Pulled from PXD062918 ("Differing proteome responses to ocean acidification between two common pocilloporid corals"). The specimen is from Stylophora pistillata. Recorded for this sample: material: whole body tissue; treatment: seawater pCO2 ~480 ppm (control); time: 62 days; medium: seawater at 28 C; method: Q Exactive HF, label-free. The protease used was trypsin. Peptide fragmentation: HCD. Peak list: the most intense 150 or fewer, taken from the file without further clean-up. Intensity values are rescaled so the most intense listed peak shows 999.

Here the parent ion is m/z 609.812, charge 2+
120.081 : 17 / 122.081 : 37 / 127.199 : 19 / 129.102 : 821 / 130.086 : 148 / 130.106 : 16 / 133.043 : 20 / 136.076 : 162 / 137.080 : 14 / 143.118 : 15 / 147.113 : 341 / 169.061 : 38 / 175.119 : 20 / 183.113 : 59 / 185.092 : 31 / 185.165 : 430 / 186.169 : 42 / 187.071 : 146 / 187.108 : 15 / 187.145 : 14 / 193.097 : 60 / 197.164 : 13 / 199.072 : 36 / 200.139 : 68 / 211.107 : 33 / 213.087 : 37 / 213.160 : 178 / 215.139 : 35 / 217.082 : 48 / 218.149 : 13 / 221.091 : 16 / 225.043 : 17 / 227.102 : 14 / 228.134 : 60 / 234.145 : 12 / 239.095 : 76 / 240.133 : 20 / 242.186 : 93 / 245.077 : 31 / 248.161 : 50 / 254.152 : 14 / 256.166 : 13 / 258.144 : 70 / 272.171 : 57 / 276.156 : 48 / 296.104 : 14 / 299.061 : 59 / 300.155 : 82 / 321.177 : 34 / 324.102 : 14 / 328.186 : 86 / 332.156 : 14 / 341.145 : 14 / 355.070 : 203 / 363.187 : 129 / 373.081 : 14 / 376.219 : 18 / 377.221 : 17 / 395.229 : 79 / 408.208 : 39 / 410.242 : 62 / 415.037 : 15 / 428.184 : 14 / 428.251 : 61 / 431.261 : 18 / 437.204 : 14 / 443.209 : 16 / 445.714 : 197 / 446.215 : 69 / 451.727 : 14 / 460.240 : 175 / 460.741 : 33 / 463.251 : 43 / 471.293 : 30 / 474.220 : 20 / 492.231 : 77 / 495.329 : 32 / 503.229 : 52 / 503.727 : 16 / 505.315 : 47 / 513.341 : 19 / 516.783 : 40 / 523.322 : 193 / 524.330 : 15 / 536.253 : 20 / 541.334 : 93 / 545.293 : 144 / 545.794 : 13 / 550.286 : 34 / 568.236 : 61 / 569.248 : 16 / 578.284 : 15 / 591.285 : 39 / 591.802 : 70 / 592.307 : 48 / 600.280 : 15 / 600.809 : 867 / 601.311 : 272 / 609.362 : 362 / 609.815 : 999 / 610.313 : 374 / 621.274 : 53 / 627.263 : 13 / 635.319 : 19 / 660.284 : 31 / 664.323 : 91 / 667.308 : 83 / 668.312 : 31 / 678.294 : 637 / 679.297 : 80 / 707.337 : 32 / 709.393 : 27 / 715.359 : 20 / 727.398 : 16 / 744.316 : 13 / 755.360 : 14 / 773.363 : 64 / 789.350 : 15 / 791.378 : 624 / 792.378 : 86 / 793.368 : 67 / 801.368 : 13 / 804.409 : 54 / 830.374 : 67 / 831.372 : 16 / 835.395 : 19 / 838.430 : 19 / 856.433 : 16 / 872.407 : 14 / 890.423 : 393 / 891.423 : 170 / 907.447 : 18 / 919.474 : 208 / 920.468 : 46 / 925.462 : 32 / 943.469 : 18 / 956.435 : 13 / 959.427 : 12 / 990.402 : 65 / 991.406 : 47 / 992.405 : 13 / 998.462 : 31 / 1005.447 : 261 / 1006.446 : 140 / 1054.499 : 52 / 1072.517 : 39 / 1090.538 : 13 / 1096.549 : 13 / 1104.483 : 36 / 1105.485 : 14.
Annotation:
m/z 147.113: y1 +K
m/z 276.156: y2 +E
m/z 363.187: y3 +S
m/z 492.231: y4 +E
m/z 621.274: y5 +E
m/z 678.294: y6 +G
m/z 791.378: y7 +I
m/z 919.474: y8 +K
m/z 460.240: y8++
m/z 516.783: y9++ +L
m/z 545.293: y10++ +G
m/z 187.071: b2 +EG
m/z 300.155: b3 +L
m/z 428.251: b4 +K
m/z 541.334: b5 +I
m/z 727.398: b7 +GE
m/z 856.433: b8 +E
m/z 943.469: b9 +S
m/z 1072.517: b10 +E
m/z 129.102: y1-H2O
m/z 130.086: y1-NH3
m/z 258.144: y2-H2O
m/z 474.220: y4-H2O
m/z 660.284: y6-H2O
m/z 773.363: y7-H2O
m/z 451.727: y8-NH3++
m/z 169.061: b2-H2O
m/z 410.242: b4-H2O
m/z 523.322: b5-H2O
m/z 709.393: b7-H2O
m/z 838.430: b8-H2O
m/z 925.462: b9-H2O
m/z 1054.499: b10-H2O
m/z 513.341: a5
m/z 600.809: parent-H2O++
m/z 609.815: parent++
m/z 199.072: internal-ES-H2O
m/z 217.082: internal-ES
m/z 242.186: internal-LK
m/z 130.106: y1-H2O isotope
m/z 460.741: y8++ isotope
m/z 524.330: b5-H2O isotope
m/z 545.794: y10++ isotope
m/z 601.311: parent-H2O++ isotope
m/z 610.313: parent++ isotope
m/z 679.297: y6 isotope
m/z 792.378: y7 isotope
Putative peptide: EGLKIGEESEK - 99%
Formula: C51H87N13O21; Intensity explained: 58%; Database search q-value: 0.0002; Organism: Stylophora pistillata; Residues whose order the peaks leave open: none